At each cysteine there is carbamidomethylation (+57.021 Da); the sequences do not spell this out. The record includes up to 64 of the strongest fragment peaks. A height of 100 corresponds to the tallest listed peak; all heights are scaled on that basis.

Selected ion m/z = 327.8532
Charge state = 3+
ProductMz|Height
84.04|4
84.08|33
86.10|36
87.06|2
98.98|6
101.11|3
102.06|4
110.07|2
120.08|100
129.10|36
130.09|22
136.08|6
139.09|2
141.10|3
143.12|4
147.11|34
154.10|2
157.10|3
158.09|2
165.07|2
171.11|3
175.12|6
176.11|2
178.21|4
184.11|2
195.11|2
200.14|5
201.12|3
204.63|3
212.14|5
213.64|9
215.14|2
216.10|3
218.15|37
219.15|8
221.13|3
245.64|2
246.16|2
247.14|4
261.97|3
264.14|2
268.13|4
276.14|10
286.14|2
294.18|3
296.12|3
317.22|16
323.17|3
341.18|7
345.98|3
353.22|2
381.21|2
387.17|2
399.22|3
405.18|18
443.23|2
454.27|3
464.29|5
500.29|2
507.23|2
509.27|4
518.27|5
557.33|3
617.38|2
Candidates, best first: {"M[+15.9949]KEIFVAK": "99%"}
Calculated monoisotopic mass: 980.5365 Da
Intensity explained: 78%
Bond coverage: 6 of 7
Order taken from the database: M1-K2
Assignments: 147.11 -> y1+, 218.15 -> y2+, 317.22 -> y3+, 464.29 -> y4+, 276.14 -> b2+, 405.18 -> b3+, 518.27 -> b4+, 129.10 -> y1-H2O+, 130.09 -> y1-NH3+, 200.14 -> y2-H2O+, 201.12 -> y2-NH3+, 212.14 -> b2-CH4SO+, 341.18 -> b3-CH4SO+, 387.17 -> b3-H2O+, 454.27 -> b4-CH4SO+, 143.12 -> int VA-CO, 171.11 -> int VA, 219.15 -> int FV-CO, 247.14 -> int FV, 84.04 -> imm E-H2O, 84.08 -> imm K-NH3, 86.10 -> imm L/I, 101.11 -> imm K, 102.06 -> imm E, 120.08 -> imm F

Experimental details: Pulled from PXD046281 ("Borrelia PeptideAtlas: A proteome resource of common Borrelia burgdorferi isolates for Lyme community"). Sampled organism(s): Borreliella burgdorferi. The sample: run type: fraction series; strain: B31-5A4; extract: total proteome, high pH reversed-phase fractionation; fraction: fraction 2.